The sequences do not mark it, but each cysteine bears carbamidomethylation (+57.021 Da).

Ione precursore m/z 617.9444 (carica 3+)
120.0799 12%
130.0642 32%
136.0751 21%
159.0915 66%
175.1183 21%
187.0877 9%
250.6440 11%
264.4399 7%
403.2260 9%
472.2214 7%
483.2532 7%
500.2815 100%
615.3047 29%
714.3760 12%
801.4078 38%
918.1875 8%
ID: LGWDDDYWSVDPLDR (confident, 99%)
Modifications: none
Theoretical neutral mass: 1850.8111 Da
Precursor mass error: +0.1 ppm
Cleavages seen: 7 of 14
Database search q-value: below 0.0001
Taxon: Homo sapiens
Neutral mass: 1850.811 Da
Stretches of unproven order: L1-D4, D5-W8, L13-D14
Fragment assignments: 136.0751 imm Y | 159.0915 imm W | 175.1183 y1 | 250.6440 y4^2 | 403.2260 y3 | 472.2214 b4 | 483.2532 y4-NH3 | 500.2815 y4 | 615.3047 y5 | 714.3760 y6 | 801.4078 y7

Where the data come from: The sample was obtained from Homo sapiens. Conditioned media (48 h supplement-free culture or L-PRF), 3 kDa ultrafiltration, BCA assay, 10 µg protein trypsin digested; 0.5 µg peptides on Ultimate 3000 nano-LC with Orbitrap Exploris 480, label-free quantitation. Conditions of this sample: material: L-PRF conditioned medium; extract: conditioned medium, 3 kDa ultrafiltration. Proteolysis: trypsin. Spectra were acquired by HCD fragmentation.